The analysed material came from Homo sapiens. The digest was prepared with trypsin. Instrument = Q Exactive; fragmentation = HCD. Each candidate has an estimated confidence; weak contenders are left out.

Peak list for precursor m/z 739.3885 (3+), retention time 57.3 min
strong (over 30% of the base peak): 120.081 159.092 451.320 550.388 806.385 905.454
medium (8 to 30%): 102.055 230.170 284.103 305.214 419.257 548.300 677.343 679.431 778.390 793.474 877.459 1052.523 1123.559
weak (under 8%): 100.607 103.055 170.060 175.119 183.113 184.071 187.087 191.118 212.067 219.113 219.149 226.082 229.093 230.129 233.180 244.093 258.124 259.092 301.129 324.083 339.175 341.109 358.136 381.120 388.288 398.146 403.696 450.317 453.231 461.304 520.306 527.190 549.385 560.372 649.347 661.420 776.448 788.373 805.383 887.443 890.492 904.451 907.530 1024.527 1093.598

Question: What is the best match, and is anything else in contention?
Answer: [+304.2071]-NEEEVFAWNNEVK[+304.2071] [99%]

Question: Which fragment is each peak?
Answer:
- 451.320: y1
- 550.388: y2
- 679.431: y3
- 793.474: y4
- 1093.598: y6
- 419.257: b1
- 548.300: b2
- 677.343: b3
- 806.385: b4
- 905.454: b5
- 1052.523: b6
- 1123.559: b7
- 661.420: y3-18
- 776.448: y4-17
- 890.492: y5-17
- 788.373: b4-18
- 887.443: b5-18
- 520.306: a2
- 649.347: a3
- 778.390: a4
- 877.459: a5
- 1024.527: a6
- 191.118: int(FA-28)
- 219.113: int(FA)
- 226.082: int(NE-18)
- 229.093: int(NN)
- 230.129: int(AW-28)
- 244.093: int(NE)
- 258.124: int(AW)
- 259.092: int(EE)
- 301.129: int(WN)
- 358.136: int(NNE)
- 102.055: imm(E)
- 120.081: imm(F)
- 159.092: imm(W)
- 305.214: cleaved tag

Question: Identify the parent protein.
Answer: Alpha-aminoadipic semialdehyde dehydrogenase (ALDH7A1, P49419), residues 440 to 452.